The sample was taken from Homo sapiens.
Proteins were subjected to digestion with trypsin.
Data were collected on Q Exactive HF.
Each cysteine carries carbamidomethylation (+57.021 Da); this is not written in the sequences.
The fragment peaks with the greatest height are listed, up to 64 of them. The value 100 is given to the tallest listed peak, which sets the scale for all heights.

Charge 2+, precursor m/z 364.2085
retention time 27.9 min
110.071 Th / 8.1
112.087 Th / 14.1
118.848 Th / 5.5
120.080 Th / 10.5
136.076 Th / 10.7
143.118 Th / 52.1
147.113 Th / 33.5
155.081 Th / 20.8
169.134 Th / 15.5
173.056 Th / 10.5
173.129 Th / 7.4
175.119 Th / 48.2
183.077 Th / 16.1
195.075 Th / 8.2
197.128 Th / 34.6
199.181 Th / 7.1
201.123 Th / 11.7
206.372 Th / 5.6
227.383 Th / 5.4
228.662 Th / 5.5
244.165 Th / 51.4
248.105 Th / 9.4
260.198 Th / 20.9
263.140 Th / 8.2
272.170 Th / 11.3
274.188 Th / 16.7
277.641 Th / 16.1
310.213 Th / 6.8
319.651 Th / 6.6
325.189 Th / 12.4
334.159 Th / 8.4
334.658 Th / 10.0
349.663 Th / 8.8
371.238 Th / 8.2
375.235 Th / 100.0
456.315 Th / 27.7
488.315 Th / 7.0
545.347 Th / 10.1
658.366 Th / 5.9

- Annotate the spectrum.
  112.087  Imm-R-17
155.081  a2
175.119  y1
183.077  b2
274.188  y2
375.235  y3
488.315  y4
545.347  y5

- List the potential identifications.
  [Gln->pyro-Glu]-QAGITVR
Assignment confidence: 0.99

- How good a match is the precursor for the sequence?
  Using the theoretical m/z of 364.2085, one obtains an error of 0.0 ppm.

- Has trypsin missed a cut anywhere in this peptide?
  None were missed.

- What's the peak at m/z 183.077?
  m/z: 183.077 | Ion: b2 | Description: the first 2 residues (QA), charge 1+